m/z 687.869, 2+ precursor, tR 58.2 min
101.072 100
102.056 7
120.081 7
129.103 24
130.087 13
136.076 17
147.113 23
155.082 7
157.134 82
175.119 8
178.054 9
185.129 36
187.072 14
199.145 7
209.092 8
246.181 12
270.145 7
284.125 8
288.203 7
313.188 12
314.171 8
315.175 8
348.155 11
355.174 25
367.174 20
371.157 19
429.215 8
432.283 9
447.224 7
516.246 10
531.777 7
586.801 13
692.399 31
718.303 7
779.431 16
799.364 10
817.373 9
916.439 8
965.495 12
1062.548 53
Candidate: AIQPGESPYSVVK
Conf.: 99%
Other contenders: none
Matched intensity: 77%
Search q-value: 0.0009
Explained peaks: imm Q 101.072 | imm E 102.056 | y1-H2O 129.103 | y1-NH3 130.087 | imm Y 136.076 | y1 147.113 | internal-PG 155.082 | a2 157.134 | b2 185.129 | internal-GE 187.072 | internal-VV 199.145 | y2 246.181 | internal-PGE 284.125 | b3 313.188 | internal-SPY 348.155 | internal-PGES 371.157 | y4 432.283 | internal-PYSV 447.224 | y10²⁺ 531.777 | y11-H2O²⁺ 586.801 | y6 692.399 | y7 779.431 | y9 965.495 | y10 1062.548

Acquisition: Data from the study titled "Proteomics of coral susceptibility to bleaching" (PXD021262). Conditions of this sample: organism: Montipora capitata; material: coral tissue and skeletal matrix. The protease used was trypsin. MS instrument: Q Exactive | fragmentation: HCD.